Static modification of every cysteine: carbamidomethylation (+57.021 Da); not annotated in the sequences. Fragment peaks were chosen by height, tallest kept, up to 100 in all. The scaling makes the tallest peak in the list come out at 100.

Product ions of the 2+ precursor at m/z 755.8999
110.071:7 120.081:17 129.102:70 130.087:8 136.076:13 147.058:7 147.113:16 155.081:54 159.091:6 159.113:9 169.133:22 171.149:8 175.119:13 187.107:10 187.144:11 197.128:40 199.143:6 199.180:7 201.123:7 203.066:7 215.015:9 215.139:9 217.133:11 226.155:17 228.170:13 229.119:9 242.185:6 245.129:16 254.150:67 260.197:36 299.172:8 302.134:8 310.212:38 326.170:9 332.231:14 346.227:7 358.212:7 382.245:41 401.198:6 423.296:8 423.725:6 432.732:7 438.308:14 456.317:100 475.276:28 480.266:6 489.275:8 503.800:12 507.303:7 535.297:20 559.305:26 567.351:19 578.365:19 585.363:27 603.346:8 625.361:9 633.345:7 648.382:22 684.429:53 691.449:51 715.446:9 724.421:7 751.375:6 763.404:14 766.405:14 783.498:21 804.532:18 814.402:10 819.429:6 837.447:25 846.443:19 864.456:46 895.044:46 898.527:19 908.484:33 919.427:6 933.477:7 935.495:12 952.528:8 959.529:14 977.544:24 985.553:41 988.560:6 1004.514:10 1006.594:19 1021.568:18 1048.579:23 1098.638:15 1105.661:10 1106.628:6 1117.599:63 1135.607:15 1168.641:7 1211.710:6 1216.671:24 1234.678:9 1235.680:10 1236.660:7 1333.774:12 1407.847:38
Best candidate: ASSPFLAAYSDLLR (90%)
Modifications: none | Elemental formula: C69H107N17O21 | Intensity explained: 9% | Cleavages seen: 8 of 13 | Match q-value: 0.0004 | Observed mass: 1509.785 Da
Annotated peaks: y_1+ 175.119 | y_5+ 603.346 | y_6+ 766.405 | y_7+ 837.447 | y_8+ 908.484 | y_9+ 1021.568 | y_10+ 1168.641 | y_11++ 633.345 | y_7-H2O+ 819.429 | immonium F 120.081 | immonium Y 136.076
Apparently also in the isolation window: IGQVHLDTLASVPGVKPVIISDVVEPVLK (4+, m/z 756.44): y_1+ 147.113 | y_2+ 260.197 | b_3+ 299.172 | y_4+ 456.317 | b_5+ 535.297 | y_5+ 585.363 | b_6+ 648.382 | y_6+ 684.429 | y_7+ 783.498 | b_8+ 864.456 | y_8+ 898.527 | b_9+ 977.544 | y_9+ 985.553 | b_10+ 1048.579 | y_10+ 1098.638 | b_11+ 1135.607 | b_12+ 1234.678 | y_13+ 1407.847

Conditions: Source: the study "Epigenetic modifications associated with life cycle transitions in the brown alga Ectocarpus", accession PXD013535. The sample was obtained from Ectocarpus siliculosus. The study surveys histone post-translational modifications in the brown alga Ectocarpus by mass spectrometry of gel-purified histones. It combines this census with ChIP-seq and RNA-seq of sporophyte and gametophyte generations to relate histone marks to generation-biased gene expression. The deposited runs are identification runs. Conditions of this sample: strain: Ec32; material: histones from isolated nuclei; extract: acid-extracted histones, SDS-PAGE gel band, protease digest. Digest: trypsin. Mass spectrometer Q Exactive HF-X, fragmentation HCD.